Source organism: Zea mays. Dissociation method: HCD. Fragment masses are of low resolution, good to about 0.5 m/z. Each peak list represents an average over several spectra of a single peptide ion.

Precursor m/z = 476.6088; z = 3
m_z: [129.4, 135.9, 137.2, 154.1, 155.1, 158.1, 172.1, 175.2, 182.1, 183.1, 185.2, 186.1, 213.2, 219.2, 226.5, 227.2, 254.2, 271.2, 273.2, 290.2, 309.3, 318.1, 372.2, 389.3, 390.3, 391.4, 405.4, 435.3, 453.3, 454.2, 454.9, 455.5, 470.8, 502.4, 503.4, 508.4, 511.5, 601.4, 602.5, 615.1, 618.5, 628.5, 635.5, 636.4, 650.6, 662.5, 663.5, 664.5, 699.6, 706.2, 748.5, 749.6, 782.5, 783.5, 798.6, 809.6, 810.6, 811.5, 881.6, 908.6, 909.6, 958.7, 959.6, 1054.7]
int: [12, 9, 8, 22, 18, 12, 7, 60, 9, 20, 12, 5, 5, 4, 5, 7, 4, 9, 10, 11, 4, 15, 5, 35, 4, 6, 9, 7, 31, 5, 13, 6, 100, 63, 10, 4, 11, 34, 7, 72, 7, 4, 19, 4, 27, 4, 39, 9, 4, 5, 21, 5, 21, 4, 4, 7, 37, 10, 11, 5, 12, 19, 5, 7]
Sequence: QAGGRPIFVLVDR
Confidence: firm
Runners-up: none in contention
Modified residues: none
Molecular formula: C64H106N20O17
Calculated monoisotopic mass: 1426.8045 Da
Share of listed intensity explained: 65%
Cleavages seen: 10 of 12
Labelled peaks: y1 (175.2), y2 (290.2), y3 (389.3), y4 (502.4), y5 (601.4), y6 (748.5), y8 (958.7), y11(2+) (615.1), y12(2+) (650.6), b3(2+) (129.4), y2-17 (273.2), b2-18 (182.1), b2-17 (183.1), b5-17 (453.3), b7-18 (662.5), b8-18 (809.6), b8-18(2+) (405.4), b9-18 (908.6), b9-17 (909.6), b9-18(2+) (454.9), b10-18(2+) (511.5), b12-18(2+) (618.5), a2 (172.1), parent-18(3+) (470.8), y3 isotope (390.3), b5-17 isotope (454.2), y4 isotope (503.4), y5 isotope (602.5), y6 isotope (749.6), y8 isotope (959.6)